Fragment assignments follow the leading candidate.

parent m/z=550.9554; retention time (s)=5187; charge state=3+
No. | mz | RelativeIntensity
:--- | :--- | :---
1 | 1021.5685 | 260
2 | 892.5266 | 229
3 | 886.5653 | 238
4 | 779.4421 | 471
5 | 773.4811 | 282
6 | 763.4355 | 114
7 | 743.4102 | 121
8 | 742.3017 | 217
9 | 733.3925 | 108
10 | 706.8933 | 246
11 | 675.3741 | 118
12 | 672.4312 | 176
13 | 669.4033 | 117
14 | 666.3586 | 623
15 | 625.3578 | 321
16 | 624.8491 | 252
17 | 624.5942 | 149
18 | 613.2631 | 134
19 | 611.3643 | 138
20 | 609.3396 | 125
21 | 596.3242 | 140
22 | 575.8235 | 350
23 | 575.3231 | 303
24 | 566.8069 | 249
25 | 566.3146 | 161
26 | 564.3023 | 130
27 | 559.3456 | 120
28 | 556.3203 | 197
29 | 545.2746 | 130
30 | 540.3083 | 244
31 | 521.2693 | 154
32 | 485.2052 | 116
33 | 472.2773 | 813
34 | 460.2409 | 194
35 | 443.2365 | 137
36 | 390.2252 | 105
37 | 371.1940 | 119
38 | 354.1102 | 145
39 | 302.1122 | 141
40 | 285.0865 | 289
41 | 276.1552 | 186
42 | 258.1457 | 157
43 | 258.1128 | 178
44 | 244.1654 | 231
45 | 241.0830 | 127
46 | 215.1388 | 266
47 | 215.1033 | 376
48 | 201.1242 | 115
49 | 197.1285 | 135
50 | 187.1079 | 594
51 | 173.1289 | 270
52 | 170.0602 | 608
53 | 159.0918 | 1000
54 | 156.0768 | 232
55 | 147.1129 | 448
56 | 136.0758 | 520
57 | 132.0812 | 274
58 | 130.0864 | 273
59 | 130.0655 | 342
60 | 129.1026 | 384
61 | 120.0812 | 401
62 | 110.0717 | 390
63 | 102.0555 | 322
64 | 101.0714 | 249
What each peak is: y1 (147.1129), y2 (276.1552), y4 (472.2773), y5 (609.3396), y6 (666.3586), y7 (779.4421), y7^2 (390.2252), y8 (892.5266), y9 (1021.5685), y10^2 (575.3231), y12^2 (675.3741), b2 (302.1122), y1-H2O (129.1026), y1-NH3 (130.0864), y2-H2O (258.1457), y10-H2O^2 (566.3146), y10-NH3^2 (566.8069), b5-NH3 (613.2631), b6-NH3 (742.3017), p-NH3^3 (545.2746), int(SI-CO) (173.1289), int(PV) (197.1285), int(SI) (201.1242), int(IQE) (371.1940), Imm-Q (101.0714), Imm-E (102.0555), Imm-H (110.0717), Imm-W (159.0918), y10^2+i (575.8235)
Candidate: WDSIQELLGHPVEK (secure, 99%)
Monoisotopic mass: 1649.8413 Da; Precursor mass error: +1.8 ppm; Bonds covered: 10 of 13; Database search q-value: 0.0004; Source protein: Phagosome assembly factor 1 (Phaf1, Q922R1); Protein positions: 351-364; Residues the ladder does not order: W1-D2, S3-I4, P11-V12

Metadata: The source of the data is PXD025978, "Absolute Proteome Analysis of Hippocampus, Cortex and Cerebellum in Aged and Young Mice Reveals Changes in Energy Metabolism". Sampled organism(s): Mus musculus. Sample details: strain: C57BL/10J; extract: SDS lysate, MED FASP LysC and trypsin digest. Digestion: trypsin. The peptide ions were fragmented by HCD; the mass spectrometer was Q Exactive HF.